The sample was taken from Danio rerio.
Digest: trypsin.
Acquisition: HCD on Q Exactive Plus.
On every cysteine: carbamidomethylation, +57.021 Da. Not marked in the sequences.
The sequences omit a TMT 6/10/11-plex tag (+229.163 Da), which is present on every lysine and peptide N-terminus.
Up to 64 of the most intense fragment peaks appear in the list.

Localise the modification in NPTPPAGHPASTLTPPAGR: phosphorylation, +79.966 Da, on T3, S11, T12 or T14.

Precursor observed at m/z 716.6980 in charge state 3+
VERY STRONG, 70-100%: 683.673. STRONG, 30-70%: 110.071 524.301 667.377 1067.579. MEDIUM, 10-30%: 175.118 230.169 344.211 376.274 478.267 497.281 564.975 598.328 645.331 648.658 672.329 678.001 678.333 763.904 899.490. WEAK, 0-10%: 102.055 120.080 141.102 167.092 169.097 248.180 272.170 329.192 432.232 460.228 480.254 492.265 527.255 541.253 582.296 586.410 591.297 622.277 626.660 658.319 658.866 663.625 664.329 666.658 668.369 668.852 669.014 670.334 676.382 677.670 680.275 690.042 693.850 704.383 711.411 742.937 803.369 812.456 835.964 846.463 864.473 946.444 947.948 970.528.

The site is T3: NPT[+79.9663]PPAGHPASTLTPPAGR. Putting the modification on T3 matches y16++ at 763.904, y9 at 899.490 and y11 at 1067.579; putting it on S11 does not. The site that agrees with y16++ at 763.904, y9 at 899.490 and y11 at 1067.579 is T3 and not T12. Agreement with y16++ at 763.904, y9 at 899.490 and y11 at 1067.579 is found for T3 but not for T14.

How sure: 99%
Peak identities: immonium H = 110.071, y1 = 175.118, whole tag = 230.169, b1 = 344.211, internal PPAGH = 460.228, y5-NH3 = 480.254, b8-H3PO4++ = 492.265, y5 = 497.281, b3-H3PO4 = 524.301, b8++ = 541.253, y6 = 598.328, b3 = 622.277, y7 = 711.411, y16++ = 763.904, y8 = 812.456, b7-H3PO4 = 846.463, y9 = 899.490, y10 = 970.528, y11 = 1067.579